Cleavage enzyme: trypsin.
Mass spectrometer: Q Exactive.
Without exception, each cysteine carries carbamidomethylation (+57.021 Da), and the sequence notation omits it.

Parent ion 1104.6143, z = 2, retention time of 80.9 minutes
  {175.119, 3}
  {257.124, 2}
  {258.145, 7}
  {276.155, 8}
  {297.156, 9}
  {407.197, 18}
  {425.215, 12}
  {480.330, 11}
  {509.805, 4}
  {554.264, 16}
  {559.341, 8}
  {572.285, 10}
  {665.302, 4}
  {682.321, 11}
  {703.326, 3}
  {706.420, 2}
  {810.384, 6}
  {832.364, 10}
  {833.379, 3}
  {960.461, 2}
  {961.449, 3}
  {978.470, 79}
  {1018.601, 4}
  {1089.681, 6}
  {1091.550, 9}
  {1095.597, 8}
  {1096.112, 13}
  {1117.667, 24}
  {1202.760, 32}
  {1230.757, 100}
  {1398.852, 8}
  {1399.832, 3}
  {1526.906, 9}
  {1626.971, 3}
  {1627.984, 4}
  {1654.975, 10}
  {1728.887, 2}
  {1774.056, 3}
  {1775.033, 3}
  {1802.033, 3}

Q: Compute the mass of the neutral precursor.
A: The expression (m/z − 1.00728) × 2 evaluates to 2207.214 Da.

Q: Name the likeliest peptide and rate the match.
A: LPLRPEAIQVIPAQQFMEK
Confidence: very high

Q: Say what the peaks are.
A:
mz,ion
1230.757,b11
978.470,y8
1202.760,a11
1117.667,b10
407.197,y3
554.264,y4
1096.112,parent-NH3^2
425.215,internal PAQQ
480.330,b4
682.321,y5
1654.975,b15
572.285,internal PAQQF
1091.550,y9
1526.906,b14
297.156,internal PAQ
1095.597,parent-H2O^2
559.341,b10^2
1398.852,b13
276.155,y2
258.145,y2-H2O
1089.681,a10
810.384,y6
509.805,b9^2
665.302,y5-NH3
1018.601,b9
1627.984,a15 13C
703.326,internal PAQQFM
961.449,y8-NH3
1802.033,b16
1626.971,a15
960.461,y8-H2O
706.420,b6
1728.887,y15
257.124,internal QQ